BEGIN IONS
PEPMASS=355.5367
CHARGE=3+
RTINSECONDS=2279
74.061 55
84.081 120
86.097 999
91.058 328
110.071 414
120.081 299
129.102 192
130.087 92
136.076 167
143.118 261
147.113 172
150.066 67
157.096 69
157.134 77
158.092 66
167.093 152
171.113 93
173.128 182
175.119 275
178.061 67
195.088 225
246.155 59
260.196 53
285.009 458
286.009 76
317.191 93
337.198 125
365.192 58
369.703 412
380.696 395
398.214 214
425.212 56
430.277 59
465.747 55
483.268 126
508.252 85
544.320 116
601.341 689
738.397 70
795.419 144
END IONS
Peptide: VGLGHGNLAAR
Confidence: 0.99
Precursor error: -0.4 ppm | Intensity explained: 62% | Cleavages seen: 10 of 10 | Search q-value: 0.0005 | Neutral mass: 1063.588 Da | Order not shown by the fragments: none
Peaks accounted for:
- 86.097: imm(L/I)
- 110.071: imm(H)
- 129.102: a2+
- 143.118: internal-GL-CO
- 157.096: b2+
- 158.092: y1-NH3+
- 167.093: internal-GH-CO
- 171.113: internal-GL
- 175.119: y1+
- 195.088: internal-GH
- 246.155: y2+
- 317.191: y3+
- 365.192: internal-GLGH
- 369.703: y7++
- 398.214: y8++
- 430.277: y4+
- 483.268: y10++
- 544.320: y5+
- 601.341: y6+
- 738.397: y7+
- 795.419: y8+

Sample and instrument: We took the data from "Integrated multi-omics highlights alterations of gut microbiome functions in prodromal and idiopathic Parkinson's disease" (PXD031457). Fecal proteins reduced (DTT), alkylated (iodoacetamide), SP3 bead clean-up, trypsin digestion, two peptide elution fractions; nanoLC on Acclaim PepMap C18 coupled via TriVersa NanoMate to Q Exactive HF, full MS 350-1550 m/z at 120,000 resolution, label-free. Experimental condition: organism: human gut metagenome; material: feces. The peptides come from proteins digested with trypsin. MS used: Q Exactive HF.